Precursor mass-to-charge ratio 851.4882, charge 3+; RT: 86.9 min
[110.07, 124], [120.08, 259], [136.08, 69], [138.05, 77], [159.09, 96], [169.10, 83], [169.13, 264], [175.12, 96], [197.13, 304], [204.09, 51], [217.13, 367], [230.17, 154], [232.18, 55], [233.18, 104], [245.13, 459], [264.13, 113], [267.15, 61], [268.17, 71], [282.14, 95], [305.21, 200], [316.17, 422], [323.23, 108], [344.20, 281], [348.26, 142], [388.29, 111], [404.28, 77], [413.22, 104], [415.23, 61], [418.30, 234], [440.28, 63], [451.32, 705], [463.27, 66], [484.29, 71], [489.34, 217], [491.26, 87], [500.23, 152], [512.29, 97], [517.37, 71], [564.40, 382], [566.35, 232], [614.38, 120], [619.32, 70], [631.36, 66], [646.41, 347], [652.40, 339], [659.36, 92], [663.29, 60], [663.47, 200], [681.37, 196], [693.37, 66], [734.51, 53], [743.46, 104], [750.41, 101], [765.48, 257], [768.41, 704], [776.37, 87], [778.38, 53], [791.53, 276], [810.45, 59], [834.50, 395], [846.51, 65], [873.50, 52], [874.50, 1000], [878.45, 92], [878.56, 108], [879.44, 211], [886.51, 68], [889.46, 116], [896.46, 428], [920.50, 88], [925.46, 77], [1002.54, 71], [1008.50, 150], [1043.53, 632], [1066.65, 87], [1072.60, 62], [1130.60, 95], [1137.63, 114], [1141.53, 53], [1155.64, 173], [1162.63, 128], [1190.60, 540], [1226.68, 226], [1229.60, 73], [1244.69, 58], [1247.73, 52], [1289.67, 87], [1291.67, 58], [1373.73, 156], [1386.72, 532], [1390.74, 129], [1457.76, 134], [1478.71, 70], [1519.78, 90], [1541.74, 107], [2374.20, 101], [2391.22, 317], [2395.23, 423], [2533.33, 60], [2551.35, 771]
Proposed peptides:
- [TMTpro]-VLEPMPTTAEISTSGAVLK[TMTpro] - 99%
Modified residues: a TMTpro tag on the N-terminus and a TMTpro tag on K19
Elemental formula: C101[13C]14H196N22[15N]4O35S
Calculated mass: 2551.4428 Da
Bonds covered: 15 of 18
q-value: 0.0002
Organism: Rattus norvegicus
Measured neutral mass: 2551.443 Da
Fragment ions: 874.50 (b5), 451.32 (y1), 564.40 (y2), 646.41 (b3), 791.53 (y5), 1226.68 (b9-H2O), 305.21 (whole tag), 663.47 (y3), 1155.64 (b8-H2O), 1373.73 (b10), 500.23 (internal PTTAE), 878.56 (y6), 743.46 (b4), 1066.65 (y8), 404.28 (b1), 517.37 (b2), 846.51 (a5), 1072.60 (b7), 1244.69 (b9), 734.51 (y4)

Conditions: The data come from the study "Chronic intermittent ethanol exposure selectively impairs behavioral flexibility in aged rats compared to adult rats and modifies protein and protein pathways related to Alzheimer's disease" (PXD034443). Species of origin: Rattus norvegicus. Sample conditions: material: hippocampus; time: aged (70 weeks old at start); tmt mix: ethanol gavage and water gavage rats; fraction: 17. Digestion was done with trypsin. Analysis was carried out on Q Exactive HF.